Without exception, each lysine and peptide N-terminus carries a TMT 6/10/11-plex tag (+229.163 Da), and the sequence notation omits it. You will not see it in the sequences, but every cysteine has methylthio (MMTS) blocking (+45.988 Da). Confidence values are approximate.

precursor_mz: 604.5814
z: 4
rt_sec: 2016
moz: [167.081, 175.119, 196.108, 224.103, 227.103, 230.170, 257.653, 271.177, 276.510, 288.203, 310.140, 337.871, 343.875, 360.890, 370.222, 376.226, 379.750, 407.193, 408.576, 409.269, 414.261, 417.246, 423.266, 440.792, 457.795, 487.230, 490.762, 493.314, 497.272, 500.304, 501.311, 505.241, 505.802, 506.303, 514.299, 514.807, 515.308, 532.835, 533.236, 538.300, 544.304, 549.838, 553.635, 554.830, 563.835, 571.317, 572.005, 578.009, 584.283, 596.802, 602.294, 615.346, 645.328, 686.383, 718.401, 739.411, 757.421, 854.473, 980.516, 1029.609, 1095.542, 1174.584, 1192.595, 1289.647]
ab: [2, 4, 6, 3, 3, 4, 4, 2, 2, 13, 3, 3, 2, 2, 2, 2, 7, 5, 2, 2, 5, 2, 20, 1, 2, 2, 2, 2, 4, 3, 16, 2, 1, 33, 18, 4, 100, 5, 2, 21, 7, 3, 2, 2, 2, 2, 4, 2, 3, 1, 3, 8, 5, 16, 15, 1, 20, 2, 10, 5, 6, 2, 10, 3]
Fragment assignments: 167.081 (internal-S(-h2o)P), 175.119 (y1), 224.103 (internal-GS(-h2o)P), 227.103 (internal-PE), 230.170 (whole tag), 257.653 (y4(2+)), 271.177 (y2-17), 288.203 (y2), 310.140 (internal-PPD), 379.750 (b3(2+)), 407.193 (internal-PPPD), 414.261 (b4-18(2+)), 417.246 (y3), 423.266 (b4(2+)), 490.762 (y10(2+)), 497.272 (y4-17), 506.303 (b6-18(2+)), 514.299 (y4), 515.308 (b6(2+)), 533.236 (internal-PPPDGS(-h2o)), 554.830 (b7-18(2+)), 563.835 (b7(2+)), 596.802 (y12(2+)), 615.346 (y5), 645.328 (y13(2+)), 686.383 (y6), 718.401 (b10(2+)), 739.411 (y7-18), 757.421 (y7), 854.473 (y8), 980.516 (y10), 1029.609 (b6), 1095.542 (y11), 1174.584 (y12-18), 1192.595 (y12), 1289.647 (y13)
Hits:
1) GNKSPSPPPDGS(-h2o)PAATPEIR (0.85)
PTMs: dehydration on S12 | Formula: C100[13C]8H173N27[15N]2O33 | Matched intensity: 76% | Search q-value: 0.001 | From protein: Myc box-dependent-interacting protein 1 (Bin1, O08539) | Measured neutral mass: 2414.296 Da | Order not shown by the fragments: G1-K3, P5-S6, G11-S12

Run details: Species sampled: Mus musculus. Sample conditions: strain: C57BL/6J; material: quadriceps muscle; extract: TiO2 phosphopeptide enrichment (acetyl-lysine flow-through); sex: male; mixed groups: young, aged, aged + Corylin, pooled reference. The sample was digested using trypsin. Instrument | Orbitrap Fusion Lumos.